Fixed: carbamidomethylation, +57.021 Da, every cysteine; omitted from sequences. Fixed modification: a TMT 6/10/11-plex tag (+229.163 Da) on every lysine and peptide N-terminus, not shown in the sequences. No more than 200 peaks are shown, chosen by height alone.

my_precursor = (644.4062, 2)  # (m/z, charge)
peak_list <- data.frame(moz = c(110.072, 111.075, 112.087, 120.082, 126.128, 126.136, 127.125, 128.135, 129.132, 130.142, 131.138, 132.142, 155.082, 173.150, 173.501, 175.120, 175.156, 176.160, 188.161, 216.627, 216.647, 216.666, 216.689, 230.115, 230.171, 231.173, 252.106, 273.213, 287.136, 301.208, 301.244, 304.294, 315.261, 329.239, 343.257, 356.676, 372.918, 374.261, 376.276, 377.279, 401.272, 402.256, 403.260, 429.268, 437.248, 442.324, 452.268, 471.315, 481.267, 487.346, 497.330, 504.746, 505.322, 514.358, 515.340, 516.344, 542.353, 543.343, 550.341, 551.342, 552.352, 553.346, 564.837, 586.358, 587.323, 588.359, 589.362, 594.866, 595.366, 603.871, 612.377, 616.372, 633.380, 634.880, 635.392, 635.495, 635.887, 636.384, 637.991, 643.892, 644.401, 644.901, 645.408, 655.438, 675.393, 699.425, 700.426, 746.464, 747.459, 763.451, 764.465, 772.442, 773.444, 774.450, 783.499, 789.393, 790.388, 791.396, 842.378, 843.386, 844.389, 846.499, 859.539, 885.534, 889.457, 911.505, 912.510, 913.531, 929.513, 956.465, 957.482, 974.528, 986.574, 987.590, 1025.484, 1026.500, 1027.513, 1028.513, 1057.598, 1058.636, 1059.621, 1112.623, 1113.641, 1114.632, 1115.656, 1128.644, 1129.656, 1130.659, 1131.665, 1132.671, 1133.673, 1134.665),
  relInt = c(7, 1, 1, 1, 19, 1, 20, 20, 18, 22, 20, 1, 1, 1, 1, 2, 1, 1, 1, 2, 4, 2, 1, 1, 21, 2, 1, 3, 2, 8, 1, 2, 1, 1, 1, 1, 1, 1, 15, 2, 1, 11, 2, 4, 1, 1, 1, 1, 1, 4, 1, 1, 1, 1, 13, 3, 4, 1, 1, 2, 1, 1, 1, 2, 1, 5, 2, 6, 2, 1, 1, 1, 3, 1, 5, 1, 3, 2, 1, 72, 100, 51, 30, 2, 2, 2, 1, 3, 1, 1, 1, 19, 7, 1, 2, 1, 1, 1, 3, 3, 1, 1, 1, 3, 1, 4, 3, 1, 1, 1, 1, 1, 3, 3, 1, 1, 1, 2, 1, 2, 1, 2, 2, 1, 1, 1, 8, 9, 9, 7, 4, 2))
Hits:
1. AQLIQEK (45%)
2. AQLLQEK (30%)
3. AQIIQEK (20%)
I/L variants: identical fragment masses.
Precursor neutral mass: 1286.798 Da
Identified fragments (best match):
tag reporter: 126.13
tag reporter: 126.14
tag reporter: 127.13
tag reporter: 128.14
tag reporter: 129.13
tag reporter: 130.14
tag reporter: 131.14
tag reporter M+1: 132.14
intact tag: 230.17
intact tag M+1: 231.17
a1: 273.21
b1: 301.21
y1: 376.28
y1 M+1: 377.28
a2: 401.27
b2: 429.27
y2: 505.32
a3: 514.36
b3: 542.35
y3: 633.38
b4: 655.44
y4: 746.46
b5: 783.50
Likely interfering peptide: ATLPSPDK, 2+, precursor 643.89. Ions: b2 402.26, b3 515.34, y3 588.36, y4 675.39, b5 699.43, y5 772.44, y6 885.53, b7 911.51, y7 986.57

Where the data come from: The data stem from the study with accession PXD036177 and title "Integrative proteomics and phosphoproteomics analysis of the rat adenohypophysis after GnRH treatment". Sample source (organism): Rattus norvegicus. Sample conditions: material: adenohypophysis; multiplexed conditions: negative control and GnRH (gonadorelin) treated. The proteins underwent trypsin digestion. These are HCD spectra acquired on Q Exactive HF.